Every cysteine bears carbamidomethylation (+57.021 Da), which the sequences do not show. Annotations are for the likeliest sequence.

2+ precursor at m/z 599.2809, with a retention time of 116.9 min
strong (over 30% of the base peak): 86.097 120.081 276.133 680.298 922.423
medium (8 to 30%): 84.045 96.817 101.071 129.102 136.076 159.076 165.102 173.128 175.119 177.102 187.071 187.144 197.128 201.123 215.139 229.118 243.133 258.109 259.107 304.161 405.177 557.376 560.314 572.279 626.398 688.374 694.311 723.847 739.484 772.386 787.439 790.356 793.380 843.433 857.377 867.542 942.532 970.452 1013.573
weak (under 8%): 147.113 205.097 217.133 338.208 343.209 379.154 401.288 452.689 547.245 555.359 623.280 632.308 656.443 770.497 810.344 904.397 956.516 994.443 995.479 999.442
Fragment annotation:
175.119: y1
304.161: y2
623.280: y5
680.298: y6
793.380: y7
922.423: y8
276.133: b2
405.177: b3
632.308: b6
259.107: b2-NH3
84.045: immonium E-H2O
86.097: immonium L/I
101.071: immonium Q
120.081: immonium F
Hits:
- FQELGGFDER	almost certain
PTMs: none | Molecular formula: C53H76N14O18 | Theoretical neutral mass: 1196.5462 Da | Error: +0.9 ppm | Explained intensity: 39% | Cleavages seen: 7 of 9 | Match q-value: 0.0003 | Neutral mass: 1196.547 Da

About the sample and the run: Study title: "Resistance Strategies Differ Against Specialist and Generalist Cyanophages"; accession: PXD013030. Sample conditions: organism: Synechococcus; treatment: cyanophage infection. The sample was digested using trypsin. The instrument in this experiment was Q Exactive; ions were fragmented by HCD.